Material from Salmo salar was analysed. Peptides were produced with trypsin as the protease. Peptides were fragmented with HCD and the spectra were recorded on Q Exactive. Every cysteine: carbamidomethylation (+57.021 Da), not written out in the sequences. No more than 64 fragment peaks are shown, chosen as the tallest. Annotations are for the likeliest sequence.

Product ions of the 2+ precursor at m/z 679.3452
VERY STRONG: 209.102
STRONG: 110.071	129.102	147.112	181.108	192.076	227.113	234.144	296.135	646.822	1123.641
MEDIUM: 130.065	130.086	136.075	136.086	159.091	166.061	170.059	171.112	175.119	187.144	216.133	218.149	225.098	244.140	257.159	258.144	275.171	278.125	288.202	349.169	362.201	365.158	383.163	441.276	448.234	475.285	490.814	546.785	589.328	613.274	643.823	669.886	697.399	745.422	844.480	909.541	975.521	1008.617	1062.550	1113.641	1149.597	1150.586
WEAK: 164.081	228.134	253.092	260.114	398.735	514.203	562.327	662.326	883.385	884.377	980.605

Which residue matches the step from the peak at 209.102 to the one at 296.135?
The observed gap, 87.033, agrees with the residue mass of serine (S), 87.032.

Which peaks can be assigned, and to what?
imm. H = 110.071, y1-H2O = 129.102, y1-NH3 = 130.086, y1 = 147.112, a2 = 181.108, b2 = 209.102, internal HS = 225.098, internal NL = 228.134, y2-H2O = 257.159, y2-NH3 = 258.144, y2 = 275.171, b3-H2O = 278.125, b3 = 296.135, y3 = 362.201, b4-H2O = 365.158, b4 = 383.163, y4 = 475.285, b5 = 514.203, y5 = 589.328, b6 = 613.274, y12²⁺ = 643.823, y7 = 745.422, y8 = 844.480, y9 = 975.521, y10 = 1062.550, y11 = 1149.597

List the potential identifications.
{"AHSSMVGVNLSQK": "99%"}
Apparently also in the isolation window: SRPLKDVLVDSK [z=2] - y2 = 234.144, b2 = 244.140, y3 = 349.169, b6 = 697.399, b9 = 1008.617, y10 = 1113.641, b10 = 1123.641